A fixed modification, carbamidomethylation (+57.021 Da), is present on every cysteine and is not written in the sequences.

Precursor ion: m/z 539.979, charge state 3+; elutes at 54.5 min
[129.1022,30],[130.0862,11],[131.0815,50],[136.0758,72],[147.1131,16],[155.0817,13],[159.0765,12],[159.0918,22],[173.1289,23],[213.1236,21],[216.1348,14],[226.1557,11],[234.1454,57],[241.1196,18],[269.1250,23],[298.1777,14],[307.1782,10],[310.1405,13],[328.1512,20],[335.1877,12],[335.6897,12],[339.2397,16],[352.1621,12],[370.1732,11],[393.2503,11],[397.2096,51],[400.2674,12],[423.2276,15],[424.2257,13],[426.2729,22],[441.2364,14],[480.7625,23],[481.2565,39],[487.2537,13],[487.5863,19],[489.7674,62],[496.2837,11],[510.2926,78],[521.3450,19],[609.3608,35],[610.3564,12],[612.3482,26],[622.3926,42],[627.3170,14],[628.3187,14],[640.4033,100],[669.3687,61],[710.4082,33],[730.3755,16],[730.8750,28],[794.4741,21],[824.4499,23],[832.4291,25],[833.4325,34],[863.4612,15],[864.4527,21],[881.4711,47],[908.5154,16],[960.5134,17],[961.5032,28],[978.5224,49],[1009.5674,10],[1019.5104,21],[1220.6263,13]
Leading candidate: KPLSITPGNTVLYSK
Match confidence: firm
Modifications: none; Chemical formula: C74H124N18O22; Calculated monoisotopic mass: 1616.9138 Da; Matched intensity: 65%; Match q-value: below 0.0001; Taxon: Pisum sativum
Fragment annotation: 129.10 is y1-H2O, 130.09 is y1-NH3, 136.08 is Imm-Y, 147.11 is y1, 155.08 is internal PG, 216.13 is y2-H2O, 226.16 is b2, 234.15 is y2, 269.13 is internal PGN, 298.18 is internal PLS, 339.24 is b3, 370.17 is internal TPGN, 397.21 is y3, 426.27 is b4, 441.24 is y8(2+), 480.76 is y9-H2O(2+), 481.26 is y9-NH3(2+), 489.77 is y9(2+), 496.28 is b10-H2O(2+), 510.29 is y4, 521.35 is b5-H2O, 609.36 is y5, 622.39 is b6-H2O, 640.40 is b6, 710.41 is y6, 794.47 is b8, 824.45 is y7, 863.46 is y8-H2O, 864.45 is y8-NH3, 881.47 is y8, 908.52 is b9, 960.51 is y9-H2O, 961.50 is y9-NH3, 978.52 is y9, 1009.57 is b10

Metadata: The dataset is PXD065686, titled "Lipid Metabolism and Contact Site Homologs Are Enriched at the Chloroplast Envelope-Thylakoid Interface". Species of origin: Lathyrus oleraceus. Experimental condition: material: chloroplast membrane fraction; extract: sucrose gradient membrane fraction, in-gel tryptic digest. Protein digestion was performed with trypsin. The instrument was Orbitrap Eclipse.